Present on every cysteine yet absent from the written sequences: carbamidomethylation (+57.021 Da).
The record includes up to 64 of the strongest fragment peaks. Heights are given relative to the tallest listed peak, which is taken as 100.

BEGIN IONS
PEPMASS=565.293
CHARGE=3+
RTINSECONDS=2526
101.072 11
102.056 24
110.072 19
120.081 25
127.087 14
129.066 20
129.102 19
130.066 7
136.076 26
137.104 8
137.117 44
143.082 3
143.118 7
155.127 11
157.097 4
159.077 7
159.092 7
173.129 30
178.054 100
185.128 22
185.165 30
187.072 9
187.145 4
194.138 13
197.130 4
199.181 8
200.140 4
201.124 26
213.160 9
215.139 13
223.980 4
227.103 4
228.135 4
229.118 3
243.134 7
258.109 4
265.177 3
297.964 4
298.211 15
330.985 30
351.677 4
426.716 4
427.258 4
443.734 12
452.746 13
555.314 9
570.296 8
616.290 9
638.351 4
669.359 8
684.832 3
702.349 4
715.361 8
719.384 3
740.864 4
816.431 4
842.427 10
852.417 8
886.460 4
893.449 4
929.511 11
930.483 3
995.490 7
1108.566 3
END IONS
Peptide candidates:
- AGEAGK[+8.0142]LEEVM[+15.9949]QELR[+10.0083]	90%
Mods: a heavy SILAC label on K6, oxidation on M11 and a heavy SILAC label on R15 | Molecular formula: C57[13C]12H118N14[15N]6O26S | Matched intensity: 16% | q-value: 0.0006 | Protein: Coronin-1B (CORO1B, Q9BR76) | Precursor neutral mass: 1692.857 Da | Order taken from the database: A1-G2, A4-E9
Assignments:
  185.13 y1+ +R[+10.0083]
  298.21 y2+ +L
  427.26 y3+ +E
  555.31 y4+ +Q
  702.35 y5+ +M[+15.9949]
  351.68 y5++
  129.07 b2+ +AG
  258.11 b3+ +E
  893.45 b9+
  638.35 y5-CH4SO+
  101.07 a2+
  102.06 imm E

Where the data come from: Experimental condition: organism: Homo sapiens; hepatitis C virus; strain: Huh7.5; material: cell lysate streptavidin pull-down; extract: biotinylated proteins, streptavidin enrichment, in-gel trypsin digest. For digestion, trypsin was used. The mass spectrometer used was Q Exactive, with HCD as the fragmentation method.